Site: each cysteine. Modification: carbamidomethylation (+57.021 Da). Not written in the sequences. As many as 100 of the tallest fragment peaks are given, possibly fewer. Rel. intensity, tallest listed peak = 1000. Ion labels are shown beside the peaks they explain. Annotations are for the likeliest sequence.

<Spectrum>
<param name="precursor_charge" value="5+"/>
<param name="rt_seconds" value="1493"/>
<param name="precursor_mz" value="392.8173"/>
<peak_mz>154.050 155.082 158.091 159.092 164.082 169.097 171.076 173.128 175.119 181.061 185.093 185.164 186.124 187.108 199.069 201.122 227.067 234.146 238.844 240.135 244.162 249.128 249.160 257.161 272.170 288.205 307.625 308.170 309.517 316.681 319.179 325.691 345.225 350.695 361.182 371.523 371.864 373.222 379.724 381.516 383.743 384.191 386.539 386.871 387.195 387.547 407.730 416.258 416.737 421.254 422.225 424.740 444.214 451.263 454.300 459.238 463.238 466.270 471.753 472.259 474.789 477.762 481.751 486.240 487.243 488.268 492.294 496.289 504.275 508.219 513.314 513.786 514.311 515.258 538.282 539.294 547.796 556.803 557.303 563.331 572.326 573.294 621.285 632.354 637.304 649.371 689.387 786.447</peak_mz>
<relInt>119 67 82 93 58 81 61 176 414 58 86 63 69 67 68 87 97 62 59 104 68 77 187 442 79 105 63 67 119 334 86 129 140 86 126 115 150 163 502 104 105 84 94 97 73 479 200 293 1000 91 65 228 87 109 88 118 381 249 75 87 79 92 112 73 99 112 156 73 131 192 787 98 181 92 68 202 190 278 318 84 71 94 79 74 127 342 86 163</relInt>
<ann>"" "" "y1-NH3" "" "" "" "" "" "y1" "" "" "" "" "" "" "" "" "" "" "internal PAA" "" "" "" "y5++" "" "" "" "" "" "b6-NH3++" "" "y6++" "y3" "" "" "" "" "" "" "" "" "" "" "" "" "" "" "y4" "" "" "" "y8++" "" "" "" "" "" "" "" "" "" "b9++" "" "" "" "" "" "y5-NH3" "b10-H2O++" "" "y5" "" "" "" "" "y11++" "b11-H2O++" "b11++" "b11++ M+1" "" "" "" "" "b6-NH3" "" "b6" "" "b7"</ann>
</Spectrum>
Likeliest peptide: PIRPGQHPAASPTHPAAVR (confidence 0.99)
Modifications: none
Molecular formula: C86H138N30O23
Error: -2.5 ppm
Share of listed intensity explained: 35%
Bonds covered: 10 of 18
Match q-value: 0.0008
Order taken from the database: P1-Q6, A10-S11, P12-T13, A17-V18

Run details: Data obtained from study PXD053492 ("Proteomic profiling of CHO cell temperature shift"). The sample analysed here came from Cricetulus griseus. Recorded for this sample: strain: CHO-K1 (monoclonal antibody producing); material: cells; medium: SFM-II; treatment: temperature shift to 31 °C. Enzymatic digestion was performed using trypsin. These are HCD spectra acquired on Orbitrap Eclipse.